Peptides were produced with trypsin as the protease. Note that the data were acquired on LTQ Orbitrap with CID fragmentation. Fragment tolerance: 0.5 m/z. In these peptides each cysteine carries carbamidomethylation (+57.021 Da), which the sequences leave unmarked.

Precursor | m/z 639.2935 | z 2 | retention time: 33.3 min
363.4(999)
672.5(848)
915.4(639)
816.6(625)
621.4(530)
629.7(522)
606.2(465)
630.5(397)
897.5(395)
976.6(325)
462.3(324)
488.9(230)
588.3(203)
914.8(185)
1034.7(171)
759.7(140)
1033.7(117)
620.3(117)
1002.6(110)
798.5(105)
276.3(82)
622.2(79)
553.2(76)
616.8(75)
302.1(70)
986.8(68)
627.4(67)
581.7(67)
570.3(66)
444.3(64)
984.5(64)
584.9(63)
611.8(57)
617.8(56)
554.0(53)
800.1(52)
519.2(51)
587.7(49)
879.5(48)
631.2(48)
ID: DGQ(+0.98)CGSPLVSTR (firm, 98%)
Modifications: deamidation on Q3
Calculated mass: 1276.5718 Da
Matched intensity: 66%
Stretches of unproven order: D1-Q3, P7-V9, T11-R12
Peak labels:
  276.3 y2
  302.1 b3
  363.4 y3
  444.3 b4-H2O
  462.3 y4 or b4
  488.9 y9^2
  519.2 b5
  588.3 b6-H2O
  606.2 b6
  672.5 y6
  759.7 y7
  798.5 y8-H2O or b8-H2O
  816.6 y8
  897.5 b9-H2O
  915.4 b9
  976.6 y9
  984.5 b10-H2O
  1002.6 b10